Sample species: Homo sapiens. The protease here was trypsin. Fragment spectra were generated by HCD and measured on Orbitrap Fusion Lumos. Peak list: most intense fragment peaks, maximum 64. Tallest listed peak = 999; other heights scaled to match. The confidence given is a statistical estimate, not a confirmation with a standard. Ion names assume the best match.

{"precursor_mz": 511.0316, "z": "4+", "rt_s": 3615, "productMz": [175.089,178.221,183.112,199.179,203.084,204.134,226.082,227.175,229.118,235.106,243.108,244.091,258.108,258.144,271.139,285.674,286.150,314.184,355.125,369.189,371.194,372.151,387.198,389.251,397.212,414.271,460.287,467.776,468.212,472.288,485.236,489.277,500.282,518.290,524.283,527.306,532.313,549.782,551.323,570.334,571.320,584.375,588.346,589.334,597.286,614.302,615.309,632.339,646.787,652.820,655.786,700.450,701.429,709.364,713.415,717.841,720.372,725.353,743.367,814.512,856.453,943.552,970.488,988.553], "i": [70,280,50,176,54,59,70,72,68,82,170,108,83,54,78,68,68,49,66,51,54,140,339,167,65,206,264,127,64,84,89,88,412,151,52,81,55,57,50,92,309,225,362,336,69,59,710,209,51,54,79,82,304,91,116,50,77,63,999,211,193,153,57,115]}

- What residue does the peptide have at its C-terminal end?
  The residue is lysine (K).

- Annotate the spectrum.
  389.251 y2 +K(gg)K; 460.287 y3 +A; 588.346 y4 +Q; 701.429 y5 +I; 814.512 y6 +L; 943.552 y7 +E; 286.150 b2 +RE; 387.198 b3 +T; 500.282 b4 +L; 615.309 b5 +D; 743.367 b6 +Q; 856.453 b7 +I; 970.488 b8 +N; 549.782 b9++ +Q; 614.302 b10++ +E; 632.339 b15+++; 570.334 y4-H2O; 571.320 y4-NH3; 527.306 y8-H2O++; 369.189 b3-H2O; 725.353 b6-H2O; 472.288 a4; 199.179 int LI-CO; 227.175 int LI; 229.118 int LD; 243.108 int NQ; 244.091 int DQ; 258.108 int QE; 314.184 int AK(gg); 371.194 int QEL; 372.151 int NQE; 485.236 int INQE

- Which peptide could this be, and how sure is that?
  RETLDQINQELIQAK(gg)K
Match confidence: 99%
Also possible: n/a

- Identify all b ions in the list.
  b2, b3, b4, b5, b6, b7, b8, b9, b10 and b15.